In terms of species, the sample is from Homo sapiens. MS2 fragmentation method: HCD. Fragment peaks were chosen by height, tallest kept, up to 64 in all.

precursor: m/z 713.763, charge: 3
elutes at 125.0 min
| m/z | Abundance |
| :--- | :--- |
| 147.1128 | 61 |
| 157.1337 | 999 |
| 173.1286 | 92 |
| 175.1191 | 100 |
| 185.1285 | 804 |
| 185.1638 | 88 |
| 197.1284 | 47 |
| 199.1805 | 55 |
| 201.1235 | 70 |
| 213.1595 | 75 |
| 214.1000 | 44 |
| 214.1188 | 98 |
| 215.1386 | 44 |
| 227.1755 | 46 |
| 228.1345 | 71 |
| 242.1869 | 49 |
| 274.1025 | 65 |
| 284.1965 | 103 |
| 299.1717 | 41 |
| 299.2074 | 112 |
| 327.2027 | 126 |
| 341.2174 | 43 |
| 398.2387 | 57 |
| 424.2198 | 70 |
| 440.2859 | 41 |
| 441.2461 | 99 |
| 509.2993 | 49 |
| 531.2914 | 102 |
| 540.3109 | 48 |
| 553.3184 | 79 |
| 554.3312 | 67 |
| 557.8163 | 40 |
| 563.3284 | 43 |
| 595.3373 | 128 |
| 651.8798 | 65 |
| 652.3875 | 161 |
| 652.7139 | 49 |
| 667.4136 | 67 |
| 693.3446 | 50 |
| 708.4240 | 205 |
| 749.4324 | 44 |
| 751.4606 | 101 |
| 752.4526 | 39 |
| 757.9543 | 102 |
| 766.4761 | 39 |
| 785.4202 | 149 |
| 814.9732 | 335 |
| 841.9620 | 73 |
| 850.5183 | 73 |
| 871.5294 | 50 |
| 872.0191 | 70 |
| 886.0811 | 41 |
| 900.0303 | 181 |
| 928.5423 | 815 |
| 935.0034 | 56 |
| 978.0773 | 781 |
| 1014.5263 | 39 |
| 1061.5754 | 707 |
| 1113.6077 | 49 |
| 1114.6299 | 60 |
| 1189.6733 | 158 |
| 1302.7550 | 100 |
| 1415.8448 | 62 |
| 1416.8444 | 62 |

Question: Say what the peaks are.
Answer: 175.1191 (y1 +R); 563.3284 (y4 +QFL); 749.4324 (y6 +SV); 1061.5754 (y9 +PNT); 531.2914 (y9^2+); 1189.6733 (y10 +K); 595.3373 (y10^2+); 1302.7550 (y11 +L); 651.8798 (y11^2+); 1415.8448 (y12 +L); 708.4240 (y12^2+); 757.9543 (y13^2+ +V); 814.9732 (y14^2+ +N); 871.5294 (y15^2+ +I); 900.0303 (y16^2+ +G); 928.5423 (y17^2+ +G); 978.0773 (y18^2+ +V); 652.3875 (y18^3+); 185.1285 (b2 +AI); 284.1965 (b3 +V); 341.2174 (b4 +G); 398.2387 (b5 +G); 157.1337 (a2); 185.1638 (IV-28 internal); 199.1805 (LL-28 internal); 213.1595 (IV internal); 214.1188 (NV internal); 227.1755 (LL internal); 228.1345 (IN internal); 242.1869 (LK internal); 327.2027 (INV internal); 440.2859 (INVL internal); 441.2461 (KPNT internal); 1416.8444 (y12 13C)

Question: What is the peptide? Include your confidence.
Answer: AIVGGINVLLKPNTSVQFLR
Estimated probability: 99%